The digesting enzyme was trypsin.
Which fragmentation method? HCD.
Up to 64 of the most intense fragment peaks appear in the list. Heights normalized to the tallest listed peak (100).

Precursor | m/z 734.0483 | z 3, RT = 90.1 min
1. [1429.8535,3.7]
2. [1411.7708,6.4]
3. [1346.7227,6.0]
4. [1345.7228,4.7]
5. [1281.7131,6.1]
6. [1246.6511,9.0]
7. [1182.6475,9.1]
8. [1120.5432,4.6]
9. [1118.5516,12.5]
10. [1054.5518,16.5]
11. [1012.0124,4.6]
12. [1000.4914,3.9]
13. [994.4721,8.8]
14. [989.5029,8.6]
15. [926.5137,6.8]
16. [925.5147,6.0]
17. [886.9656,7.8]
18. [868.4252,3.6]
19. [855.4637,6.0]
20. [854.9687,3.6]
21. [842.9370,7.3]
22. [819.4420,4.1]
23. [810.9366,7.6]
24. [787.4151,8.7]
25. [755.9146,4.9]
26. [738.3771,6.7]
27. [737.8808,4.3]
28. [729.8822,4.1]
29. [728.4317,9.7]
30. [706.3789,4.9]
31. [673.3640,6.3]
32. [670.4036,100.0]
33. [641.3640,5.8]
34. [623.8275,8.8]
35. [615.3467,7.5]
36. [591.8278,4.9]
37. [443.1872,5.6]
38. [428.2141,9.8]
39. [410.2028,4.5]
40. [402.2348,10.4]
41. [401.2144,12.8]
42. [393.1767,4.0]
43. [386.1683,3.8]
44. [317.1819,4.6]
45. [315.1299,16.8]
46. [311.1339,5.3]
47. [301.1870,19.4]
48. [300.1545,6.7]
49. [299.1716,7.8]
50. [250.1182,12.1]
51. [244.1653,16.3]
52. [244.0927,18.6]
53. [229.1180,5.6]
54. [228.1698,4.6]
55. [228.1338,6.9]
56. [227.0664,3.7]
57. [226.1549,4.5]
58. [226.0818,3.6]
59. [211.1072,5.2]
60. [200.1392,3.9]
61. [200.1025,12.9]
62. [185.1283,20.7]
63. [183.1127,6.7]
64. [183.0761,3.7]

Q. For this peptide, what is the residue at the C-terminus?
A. That is lysine (K).

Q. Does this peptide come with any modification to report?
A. Yes, the peptide bears oxidation on M13.

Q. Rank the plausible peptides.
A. LADQAQVEVKENM[Oxidation]INVTGPK (confident)

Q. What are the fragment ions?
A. y2 244.1653, y3 301.1870, y4 402.2348, y6 615.3467, y7 728.4317, y9 989.5029, y10 1118.5516, y11 1246.6511, y11++ 623.8275, y12 1345.7228, y12++ 673.3640, y13++ 737.8808, y14++ 787.4151, y16++ 886.9656, b2 185.1283, b3 300.1545, b4 428.2141, y2-H2O 226.1549, y6-H2O++ 299.1716, y9-CH4SO 925.5147, y10-CH4SO 1054.5518, y11-CH4SO 1182.6475, y11-CH4SO++ 591.8278, y12-CH4SO 1281.7131, y12-CH4SO++ 641.3640, y15-NH3++ 842.9370, y16-CH4SO++ 854.9687, b4-H2O 410.2028, int(ADQ) 315.1299, int(ADQA) 386.1683, int(DQAQ) 443.1872, y13++ isotope 738.3771, y16-CH4SO++ isotope 855.4637, y9-CH4SO isotope 926.5137, y12 isotope 1346.7227

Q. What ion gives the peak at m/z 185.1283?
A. m/z 185.1283: b2, the first 2 residues (LA), charge 1+.

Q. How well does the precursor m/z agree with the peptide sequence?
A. Since the calculated m/z is 734.0475, the error works out to +1.2 ppm.